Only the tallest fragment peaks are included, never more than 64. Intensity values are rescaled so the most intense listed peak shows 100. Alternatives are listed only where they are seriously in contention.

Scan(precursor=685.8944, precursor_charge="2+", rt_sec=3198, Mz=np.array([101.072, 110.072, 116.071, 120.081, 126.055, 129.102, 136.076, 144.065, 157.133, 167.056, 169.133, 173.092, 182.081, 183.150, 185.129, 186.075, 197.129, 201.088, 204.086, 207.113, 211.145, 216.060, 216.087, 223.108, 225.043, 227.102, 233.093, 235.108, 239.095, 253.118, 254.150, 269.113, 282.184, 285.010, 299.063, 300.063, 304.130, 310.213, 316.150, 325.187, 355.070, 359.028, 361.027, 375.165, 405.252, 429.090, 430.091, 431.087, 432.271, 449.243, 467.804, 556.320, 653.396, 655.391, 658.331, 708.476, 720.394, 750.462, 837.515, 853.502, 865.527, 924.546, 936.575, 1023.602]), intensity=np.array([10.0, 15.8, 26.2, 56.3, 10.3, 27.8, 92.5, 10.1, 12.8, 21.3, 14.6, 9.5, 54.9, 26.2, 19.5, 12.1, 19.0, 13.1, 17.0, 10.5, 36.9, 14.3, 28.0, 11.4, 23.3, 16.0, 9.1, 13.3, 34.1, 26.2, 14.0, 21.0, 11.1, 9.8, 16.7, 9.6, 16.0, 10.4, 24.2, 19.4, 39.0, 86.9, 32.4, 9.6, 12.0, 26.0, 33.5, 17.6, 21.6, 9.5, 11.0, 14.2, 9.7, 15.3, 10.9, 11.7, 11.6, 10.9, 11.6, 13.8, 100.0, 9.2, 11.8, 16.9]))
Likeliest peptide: LAYSAPVLAARAAP
How sure: very likely, 90%
Competing matches: none in contention
Calculated monoisotopic mass: 1369.7718 Da; Precursor mass error: +1.8 ppm; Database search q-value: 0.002; From protein: Larval cuticle protein A2B (HERILL_LOCUS6310, A0A7R8YT67); Organism: Hermetia illucens; Neutral mass: 1369.774 Da; Order not fixed by the main ion series: L1-A2, P6-L8, A9-A13
Fragment assignments: 116.071 y1; 556.320 y6; 865.527 y9; 936.575 y10; 1023.602 y11; 185.129 b2; 157.133 a2; 310.213 int. PVL; 136.076 imm(Y)

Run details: The origin of the sample is Hermetia illucens. Sample details: material: whole larvae; time: fifth-instar larvae, 24 h after challenge; treatment: untreated control; extract: 8 M urea lysate, ultrafiltration filtrate (peptides). Peptides analyzed as is, no protease digest. For these measurements the instrument was Q Exactive HF-X and fragmentation was done by HCD.